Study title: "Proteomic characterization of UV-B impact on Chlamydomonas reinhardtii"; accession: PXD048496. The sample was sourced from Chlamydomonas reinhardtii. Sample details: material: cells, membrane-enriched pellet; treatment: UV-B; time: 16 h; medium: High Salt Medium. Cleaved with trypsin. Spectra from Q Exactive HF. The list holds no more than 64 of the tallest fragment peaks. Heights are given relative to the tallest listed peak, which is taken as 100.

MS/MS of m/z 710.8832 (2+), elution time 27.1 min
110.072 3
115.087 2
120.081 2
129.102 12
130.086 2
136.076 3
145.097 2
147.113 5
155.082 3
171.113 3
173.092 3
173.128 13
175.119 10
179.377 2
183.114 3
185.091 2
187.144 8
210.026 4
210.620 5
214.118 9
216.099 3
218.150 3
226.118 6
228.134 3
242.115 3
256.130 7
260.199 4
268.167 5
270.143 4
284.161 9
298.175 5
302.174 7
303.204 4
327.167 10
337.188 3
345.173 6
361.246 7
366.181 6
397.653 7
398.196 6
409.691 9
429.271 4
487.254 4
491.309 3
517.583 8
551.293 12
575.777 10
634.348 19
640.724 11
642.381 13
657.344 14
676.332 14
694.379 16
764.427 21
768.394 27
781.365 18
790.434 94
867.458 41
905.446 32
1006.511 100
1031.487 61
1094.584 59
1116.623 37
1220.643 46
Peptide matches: {"TVTLTDGVTGDTIK": 0.99}
PTMs: none
Theoretical neutral mass: 1419.7457 Da
Explained intensity: 42%
Backbone bonds with an ion: 9 of 13
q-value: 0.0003
Observed mass: 1419.752 Da
Residues whose order the peaks leave open: T1-V2, G7-V8, T9-D11
Annotated peaks: y1 at 147.113, y2 at 260.199, y3 at 361.246, y6 at 634.348, y8 at 790.434, y9 at 905.446, y10 at 1006.511, y12 at 1220.643, b3 at 302.174, y1-H2O at 129.102, y1-NH3 at 130.086, y11-H2O++ at 551.293, b2-H2O at 183.114, b3-H2O at 284.161, a2 at 173.128